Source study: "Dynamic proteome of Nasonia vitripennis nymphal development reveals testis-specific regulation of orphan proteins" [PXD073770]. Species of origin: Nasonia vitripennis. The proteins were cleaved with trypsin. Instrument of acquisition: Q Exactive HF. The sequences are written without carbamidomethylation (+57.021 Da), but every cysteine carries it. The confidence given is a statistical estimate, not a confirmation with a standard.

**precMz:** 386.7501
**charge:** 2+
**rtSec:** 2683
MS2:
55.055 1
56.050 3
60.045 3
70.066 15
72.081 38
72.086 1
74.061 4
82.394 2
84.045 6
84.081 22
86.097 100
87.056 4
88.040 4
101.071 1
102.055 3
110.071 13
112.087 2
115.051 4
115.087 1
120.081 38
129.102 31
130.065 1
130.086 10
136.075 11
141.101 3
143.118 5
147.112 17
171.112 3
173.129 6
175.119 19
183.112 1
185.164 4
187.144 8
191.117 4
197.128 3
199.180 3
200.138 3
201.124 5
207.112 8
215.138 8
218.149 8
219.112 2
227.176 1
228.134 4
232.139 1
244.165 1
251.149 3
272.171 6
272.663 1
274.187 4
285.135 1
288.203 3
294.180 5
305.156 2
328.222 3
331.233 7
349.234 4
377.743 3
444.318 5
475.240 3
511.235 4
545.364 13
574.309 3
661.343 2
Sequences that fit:
#1 GGLTILAK - 99%
PTMs: none
Elemental formula: C35H65N9O10
Monoisotopic mass: 771.4854 Da
Precursor mass error: +0.3 ppm
Cleavages seen: 6 of 7
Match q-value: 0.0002
Residues whose order the peaks leave open: none
Fragment ions: 86.097 [immonium L/I], 129.102 [y1-H2O], 84.081 [immonium K-NH3], 147.112 [y1], 545.364 [y5], 130.086 [y1-NH3], 218.149 [y2], 331.233 [y3], 444.318 [y4], 201.124 [y2-NH3], 115.051 [b2], 87.056 [a2], 74.061 [immonium T], 349.234 [y7-H2O²⁺], 228.134 [b3], 328.222 [internal LTI], 200.138 [a3], 377.743 [parent-H2O²⁺]